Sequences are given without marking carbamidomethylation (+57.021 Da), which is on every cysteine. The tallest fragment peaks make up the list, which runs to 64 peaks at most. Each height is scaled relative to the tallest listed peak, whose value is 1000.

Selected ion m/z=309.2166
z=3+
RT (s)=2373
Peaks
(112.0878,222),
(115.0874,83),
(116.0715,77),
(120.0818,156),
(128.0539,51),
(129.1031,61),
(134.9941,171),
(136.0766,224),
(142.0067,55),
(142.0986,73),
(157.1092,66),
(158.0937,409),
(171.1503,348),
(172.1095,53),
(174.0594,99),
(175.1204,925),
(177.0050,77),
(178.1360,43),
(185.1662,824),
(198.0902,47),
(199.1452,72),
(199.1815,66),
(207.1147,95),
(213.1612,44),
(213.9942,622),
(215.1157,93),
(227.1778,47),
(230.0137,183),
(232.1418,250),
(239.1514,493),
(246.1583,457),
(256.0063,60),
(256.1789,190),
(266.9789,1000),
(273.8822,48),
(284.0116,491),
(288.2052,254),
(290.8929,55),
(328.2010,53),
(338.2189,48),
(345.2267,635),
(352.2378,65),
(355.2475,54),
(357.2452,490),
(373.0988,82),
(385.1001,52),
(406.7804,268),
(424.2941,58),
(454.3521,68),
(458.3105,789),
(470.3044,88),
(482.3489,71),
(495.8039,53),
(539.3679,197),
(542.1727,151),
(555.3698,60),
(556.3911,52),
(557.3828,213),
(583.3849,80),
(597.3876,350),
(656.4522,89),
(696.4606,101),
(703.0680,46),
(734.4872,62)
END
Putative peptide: LVRVIVAR (prob. 0.99)
Modifications: none; Calculated monoisotopic mass: 924.6233 Da; Precursor mass error: +5.1 ppm; Residues the ladder does not order: none
Annotation:
  175.12 y1
  185.17 a2
  458.31 y4
  345.23 y3
  357.25 y6^2
  246.16 y2
  158.09 y1-17
  406.78 y7^2
  112.09 imm(R-17)
  557.38 y5
  256.18 int VR
  696.46 y6-17
  157.11 y1-18
  352.24 b3-17
  355.25 int VRV
  328.20 y3-17
  213.16 b2

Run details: The sample originates from Homo sapiens. Precursor fragmentation: HCD.